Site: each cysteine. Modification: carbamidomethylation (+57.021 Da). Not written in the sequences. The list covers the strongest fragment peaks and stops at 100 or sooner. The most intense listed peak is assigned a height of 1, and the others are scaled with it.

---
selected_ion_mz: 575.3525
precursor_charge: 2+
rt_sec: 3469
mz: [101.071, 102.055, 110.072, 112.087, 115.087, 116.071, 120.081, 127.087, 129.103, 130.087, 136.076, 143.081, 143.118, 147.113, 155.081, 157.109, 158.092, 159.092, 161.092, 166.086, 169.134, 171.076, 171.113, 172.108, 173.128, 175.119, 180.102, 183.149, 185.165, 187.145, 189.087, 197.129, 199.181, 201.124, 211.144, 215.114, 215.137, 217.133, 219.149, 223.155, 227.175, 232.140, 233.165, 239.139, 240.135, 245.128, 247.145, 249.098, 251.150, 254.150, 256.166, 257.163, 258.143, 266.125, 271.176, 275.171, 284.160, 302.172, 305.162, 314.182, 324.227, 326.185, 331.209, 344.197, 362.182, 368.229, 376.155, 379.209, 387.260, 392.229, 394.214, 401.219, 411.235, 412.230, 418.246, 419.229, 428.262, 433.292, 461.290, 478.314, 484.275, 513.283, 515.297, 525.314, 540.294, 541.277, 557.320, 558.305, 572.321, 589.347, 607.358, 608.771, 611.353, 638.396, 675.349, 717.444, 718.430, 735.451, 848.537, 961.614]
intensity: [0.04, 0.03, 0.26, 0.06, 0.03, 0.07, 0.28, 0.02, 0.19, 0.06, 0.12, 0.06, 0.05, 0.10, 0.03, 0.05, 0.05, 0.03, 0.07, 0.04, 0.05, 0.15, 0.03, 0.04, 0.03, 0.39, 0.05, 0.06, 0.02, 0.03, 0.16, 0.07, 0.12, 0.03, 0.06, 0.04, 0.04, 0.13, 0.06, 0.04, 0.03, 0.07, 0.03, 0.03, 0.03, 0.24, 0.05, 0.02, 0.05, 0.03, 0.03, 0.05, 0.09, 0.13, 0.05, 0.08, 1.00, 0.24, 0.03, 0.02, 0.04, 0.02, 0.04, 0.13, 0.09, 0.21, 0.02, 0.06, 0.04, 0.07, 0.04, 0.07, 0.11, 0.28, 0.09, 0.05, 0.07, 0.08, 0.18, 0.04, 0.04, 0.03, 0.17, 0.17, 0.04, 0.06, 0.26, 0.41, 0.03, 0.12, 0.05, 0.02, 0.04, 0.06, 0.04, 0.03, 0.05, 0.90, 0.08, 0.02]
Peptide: STLIPILHQK
Probability: 99%
Modified residues: none
Theoretical neutral mass: 1148.6917 Da
Precursor error: -1.1 ppm
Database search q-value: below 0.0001
Species: Homo sapiens
Precursor neutral mass: 1148.690 Da
Fragment ions: 284.160 is b3-H2O | 735.451 is y6 | 412.230 is y3 | 110.072 is imm(H) | 302.172 is b3 | 368.229 is y6++ | 129.103 is y1-H2O | 461.290 is PILH internal | 525.314 is y4 | 189.087 is b2 | 171.076 is b2-H2O | 266.125 is HQ internal | 199.181 is LI-CO internal | 589.347 is PILHQ internal | 147.113 is y1 | 258.143 is y2-NH3 | 848.537 is y7 | 275.171 is y2 | 197.129 is TL-H2O internal | 161.092 is a2 | 379.209 is LHQ internal | 130.087 is y1-NH3 | 183.149 is IP-CO internal | 211.144 is IP internal | 638.396 is y5 | 718.430 is y6-NH3 | 251.150 is LH internal | 257.163 is y2-H2O | 324.227 is LIP internal | 215.137 is TL internal | 223.155 is LH-CO internal | 101.071 is imm(Q) | 227.175 is LI internal | 187.145 is TL-CO internal | 961.614 is y8

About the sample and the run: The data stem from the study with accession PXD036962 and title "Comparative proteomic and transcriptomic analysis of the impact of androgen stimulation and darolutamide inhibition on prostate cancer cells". The sample under study is from Homo sapiens. Androgen-sensitive VCaP prostate cancer cells were stimulated with the synthetic androgen R1881 and treated with the AR antagonist darolutamide, and profiled by label-free proteomics at two time points. The study compares protein responses with transcript responses to androgen stimulation and AR inhibition. Experimental condition: strain: VCaP; material: prostate cancer cell line. Enzyme: trypsin. Spectra from Q Exactive Plus, fragmentation method HCD.